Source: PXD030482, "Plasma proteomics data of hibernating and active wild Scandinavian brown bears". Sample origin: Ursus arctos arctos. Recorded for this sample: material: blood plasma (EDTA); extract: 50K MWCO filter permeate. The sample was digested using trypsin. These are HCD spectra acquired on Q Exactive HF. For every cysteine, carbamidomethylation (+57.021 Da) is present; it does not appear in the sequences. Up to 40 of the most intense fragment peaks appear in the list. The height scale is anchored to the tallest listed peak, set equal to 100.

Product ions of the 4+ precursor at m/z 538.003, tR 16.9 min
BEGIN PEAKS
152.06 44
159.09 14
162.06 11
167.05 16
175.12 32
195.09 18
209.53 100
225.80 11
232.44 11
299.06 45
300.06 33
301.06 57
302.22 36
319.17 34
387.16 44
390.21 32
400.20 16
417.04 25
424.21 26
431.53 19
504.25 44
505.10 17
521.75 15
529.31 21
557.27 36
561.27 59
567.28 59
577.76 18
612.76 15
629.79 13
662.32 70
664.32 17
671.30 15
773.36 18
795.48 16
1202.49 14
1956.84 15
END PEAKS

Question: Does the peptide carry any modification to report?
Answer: No reportable modification.

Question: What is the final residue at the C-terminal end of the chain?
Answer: R (arginine).

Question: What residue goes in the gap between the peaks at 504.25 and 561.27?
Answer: Spacing 57.02 -> glycine (G), residue mass 57.02.

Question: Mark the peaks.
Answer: {"y1": 175.12, "y3": 319.17, "y4": 390.21, "y5": 504.25, "y6": 561.27, "b3": 387.16, "b5": 557.27, "b8^2": 400.20, "b10^2": 521.75, "b12^2": 629.79, "y8-NH3": 773.36, "b11-NH3^2": 577.76, "b13-H2O^2": 671.30}

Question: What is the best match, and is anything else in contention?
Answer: {"RDDLGKGGNEESTQTGNAGSR": 0.99}

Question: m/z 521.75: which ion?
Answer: The ion b10^2 gives the peak at m/z 521.75; it corresponds to the first 10 residues (RDDLGKGGNE), charge 2+.

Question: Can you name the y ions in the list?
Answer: y1, y3, y4, y5 and y6.

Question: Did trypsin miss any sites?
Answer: Yes, 2: after R1 and K6.

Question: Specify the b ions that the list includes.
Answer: b3, b5, b8, b10 and b12.